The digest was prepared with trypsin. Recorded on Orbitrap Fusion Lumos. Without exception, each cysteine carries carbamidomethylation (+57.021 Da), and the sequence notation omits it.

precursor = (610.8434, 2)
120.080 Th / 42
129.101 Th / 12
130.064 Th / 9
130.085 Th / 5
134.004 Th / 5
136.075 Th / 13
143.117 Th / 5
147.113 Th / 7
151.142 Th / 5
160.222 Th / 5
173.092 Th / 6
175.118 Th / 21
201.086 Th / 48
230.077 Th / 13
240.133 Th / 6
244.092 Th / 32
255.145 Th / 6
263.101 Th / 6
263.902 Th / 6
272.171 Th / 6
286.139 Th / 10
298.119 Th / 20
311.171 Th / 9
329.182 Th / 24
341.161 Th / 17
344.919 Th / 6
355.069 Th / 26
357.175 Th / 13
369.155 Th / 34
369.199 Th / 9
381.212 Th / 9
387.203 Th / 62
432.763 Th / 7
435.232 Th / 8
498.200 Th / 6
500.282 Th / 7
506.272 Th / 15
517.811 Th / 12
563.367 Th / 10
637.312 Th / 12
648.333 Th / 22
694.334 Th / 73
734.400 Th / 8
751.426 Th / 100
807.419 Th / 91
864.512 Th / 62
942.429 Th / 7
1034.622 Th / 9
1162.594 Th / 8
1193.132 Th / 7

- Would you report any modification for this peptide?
  None to report.

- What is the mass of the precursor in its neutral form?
  1219.672 Da, calculated as (m/z − 1.00728) × 2.

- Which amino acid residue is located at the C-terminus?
  R (arginine).

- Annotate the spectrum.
  175.118 → y1
563.367 → y4
751.426 → y6
864.512 → y7
432.763 → y7++
1034.622 → y9
517.811 → y9++
244.092 → b3
357.175 → b4
734.400 → y6-NH3
329.182 → a4
286.139 → internal DGL
120.080 → immonium F

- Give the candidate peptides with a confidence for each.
  ADGLLGMFLKR
Match confidence: confident, 99%